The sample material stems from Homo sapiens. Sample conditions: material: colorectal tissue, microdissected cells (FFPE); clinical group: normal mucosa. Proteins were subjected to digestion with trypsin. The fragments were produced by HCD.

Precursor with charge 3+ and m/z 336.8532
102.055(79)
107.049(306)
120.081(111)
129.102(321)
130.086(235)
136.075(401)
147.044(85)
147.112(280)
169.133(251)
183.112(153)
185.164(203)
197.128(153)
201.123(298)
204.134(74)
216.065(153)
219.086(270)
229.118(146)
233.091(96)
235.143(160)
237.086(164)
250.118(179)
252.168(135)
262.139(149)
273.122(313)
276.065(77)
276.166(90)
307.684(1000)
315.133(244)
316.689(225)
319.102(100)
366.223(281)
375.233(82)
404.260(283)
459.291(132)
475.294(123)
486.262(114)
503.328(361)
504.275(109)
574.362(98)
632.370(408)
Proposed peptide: NYVEVTRK
Reliability: 0.99
Could also be: none found
Modified residues: none; Formula: C44H73N13O14; Theoretical neutral mass: 1007.5400 Da; Precursor error: -2.2 ppm; Explained intensity: 58%; Bond coverage: 5 of 7; Organism: Homo sapiens; Precursor neutral mass: 1007.538 Da
Explained peaks: 102.055 imm E; 129.102 y1-H2O; 130.086 y1-NH3; 136.075 imm Y; 147.112 y1; 183.112 int. VT-H2O; 201.123 int. VT; 229.118 int. VE; 250.118 a2; 252.168 y4++; 307.684 y5-H2O++; 316.689 y5++; 366.223 y6++; 404.260 y3; 486.262 int. EVTR; 503.328 y4; 632.370 y5